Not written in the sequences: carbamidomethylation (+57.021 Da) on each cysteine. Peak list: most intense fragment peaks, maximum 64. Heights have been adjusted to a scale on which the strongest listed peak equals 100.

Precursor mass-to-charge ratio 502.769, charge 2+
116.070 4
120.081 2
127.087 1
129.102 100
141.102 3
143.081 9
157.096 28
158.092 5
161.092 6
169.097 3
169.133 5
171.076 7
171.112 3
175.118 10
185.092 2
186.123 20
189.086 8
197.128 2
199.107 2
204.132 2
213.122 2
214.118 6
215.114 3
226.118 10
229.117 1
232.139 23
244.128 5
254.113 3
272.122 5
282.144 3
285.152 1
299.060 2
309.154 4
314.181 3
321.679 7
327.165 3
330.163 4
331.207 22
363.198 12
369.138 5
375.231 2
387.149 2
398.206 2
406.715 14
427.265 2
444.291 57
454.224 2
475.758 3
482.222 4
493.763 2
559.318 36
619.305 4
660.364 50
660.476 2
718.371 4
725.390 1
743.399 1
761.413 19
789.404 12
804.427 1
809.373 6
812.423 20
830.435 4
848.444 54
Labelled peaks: {"y1": 175.12, "y2": 232.14, "y3": 331.21, "y4": 444.29, "y5": 559.32, "y6": 660.36, "y7": 761.41, "y8": 848.44, "b2": 157.10, "b3": 244.13, "y1-NH3": 158.09, "y2-NH3": 215.11, "y3-NH3": 314.18, "y4-NH3": 427.27, "y6-H2O 2+": 321.68, "y7-H2O": 743.40, "b3-H2O": 226.12, "b4-H2O": 327.17, "a2": 129.10, "p-H2O 2+": 493.76, "internal-ST-CO": 161.09, "internal-ST-H2O": 171.08, "internal-ST": 189.09, "internal-DL": 229.12, "internal-TDL": 330.16}
Best match: GVSTTDLVGR, probability 99%
PTMs: none
Elemental formula: C41H73N13O16
Calculated mass: 1003.5298 Da
Intensity explained: 72%
Backbone bonds with an ion: 8 of 9
Protein: Ethanolamine-phosphate cytidylyltransferase (PCYT2, Q99447)
Residues: 143-152
Taxon: Homo sapiens
Observed mass: 1003.523 Da
Residues the ladder does not order: G1-V2

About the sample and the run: Species: Homo sapiens. Fragmentation type: HCD.